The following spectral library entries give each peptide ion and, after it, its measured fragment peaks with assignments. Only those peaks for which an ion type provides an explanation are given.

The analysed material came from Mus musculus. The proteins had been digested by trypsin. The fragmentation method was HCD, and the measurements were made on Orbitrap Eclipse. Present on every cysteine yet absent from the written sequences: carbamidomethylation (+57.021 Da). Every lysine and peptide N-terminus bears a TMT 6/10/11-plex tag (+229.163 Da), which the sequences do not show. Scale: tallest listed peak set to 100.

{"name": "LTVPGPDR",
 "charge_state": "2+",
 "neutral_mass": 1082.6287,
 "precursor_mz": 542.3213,
 "mz_array": [909.522, 741.388, 697.444, 640.341, 525.359, 524.246, 515.375, 444.302, 427.193, 426.291, 416.307, 387.199, 370.172, 367.161, 343.254, 315.259, 273.119, 270.108, 230.170, 175.119, 158.092],
 "intensity_array": [5, 18, 17, 6, 8, 29, 12, 44, 7, 6, 5, 3, 12, 13, 46, 27, 4, 4, 100, 43, 5],
 "annotation": ["b7", "y7", "b5", "y6", "b3-H2O", "y5-NH3", "a3", "b2", "y4-NH3", "b2-H2O", "a2", "y3", "y3-NH3", "internal-PGPD", "b1", "a1", "y2-NH3", "internal-GPD", "whole tag", "y1", "y1-NH3"]}
Chance of being right: 95%

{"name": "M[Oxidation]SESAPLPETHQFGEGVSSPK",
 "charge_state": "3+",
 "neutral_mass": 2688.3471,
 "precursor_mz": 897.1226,
 "mz_array": [1224.628, 1136.614, 1123.582, 989.545, 961.485, 803.482, 784.404, 751.349, 746.461, 733.339, 723.355, 687.351, 680.312, 662.302, 647.393, 616.314, 593.274, 560.360, 529.282, 473.328, 400.240, 377.206, 376.276, 367.173, 328.150, 310.140, 244.093, 230.170, 110.071],
 "intensity_array": [7, 15, 12, 16, 21, 17, 24, 38, 6, 6, 8, 78, 14, 6, 35, 52, 10, 20, 27, 100, 8, 6, 30, 13, 19, 18, 9, 96, 70],
 "annotation": ["b10-CH4SO", "y9", "b9-CH4SO", "y8", "b7", "y6", "b6-CH4SO", "b5", "y5", "b5-H2O", "a5", "b5-CH4SO", "b4", "b4-H2O", "y4", "b4-CH4SO", "b3", "y3", "b3-CH4SO", "y2", "b2-CH4SO", "b1", "y1", "internal-THQ", "internal-PET", "internal-PET-H2O", "internal-GEG", "whole tag", "immonium H"]}
Chance of being right: 99%

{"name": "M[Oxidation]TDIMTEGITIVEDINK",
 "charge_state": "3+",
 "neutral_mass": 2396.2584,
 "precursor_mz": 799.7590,
 "mz_array": [1160.670, 1124.514, 1068.499, 1067.493, 1060.515, 1042.596, 1003.494, 946.538, 938.450, 920.439, 847.470, 837.403, 773.405, 718.429, 706.363, 642.365, 603.402, 593.279, 529.281, 490.318, 376.275, 230.170],
 "intensity_array": [6, 19, 8, 8, 14, 15, 6, 16, 8, 5, 16, 24, 10, 15, 28, 10, 15, 17, 13, 40, 31, 100],
 "annotation": ["y8", "b8", "b7 isotope", "b7", "b8-CH4SO", "y7-NH3", "b7-CH4SO", "y6", "b6", "b6-H2O", "y5", "b5", "b5-CH4SO", "y4", "b4", "b4-CH4SO", "y3", "b3", "b3-CH4SO", "y2", "y1", "whole tag"]}
Chance of being right: 99%

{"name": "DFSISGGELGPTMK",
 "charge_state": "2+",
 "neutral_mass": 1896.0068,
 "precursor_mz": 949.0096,
 "mz_array": [1205.640, 1192.605, 1135.587, 1023.502, 1022.499, 995.507, 994.504, 893.456, 875.523, 836.436, 779.413, 762.438, 761.404, 705.416, 692.382, 674.371, 664.387, 579.298, 561.287, 551.303, 507.316, 492.265, 464.271, 376.276, 345.197, 331.125, 256.129, 238.119, 230.170, 187.071, 171.113, 120.081],
 "intensity_array": [3, 4, 3, 18, 17, 9, 8, 10, 6, 5, 8, 18, 3, 16, 13, 4, 11, 48, 9, 18, 15, 24, 18, 33, 60, 4, 4, 3, 100, 3, 3, 5],
 "annotation": ["y10", "b10", "b9", "b8 isotope", "b8", "a8 isotope", "a8", "b7", "y6", "b6", "b5", "y5", "b5-H2O", "y4", "b4", "b4-H2O", "a4", "b3", "b3-H2O", "a3", "y2", "b2", "a2", "y1", "b1", "internal-SGGE", "internal-GPT", "internal-GPT-H2O", "whole tag", "internal-GE", "internal-LG", "immonium F"]}
Chance of being right: 99%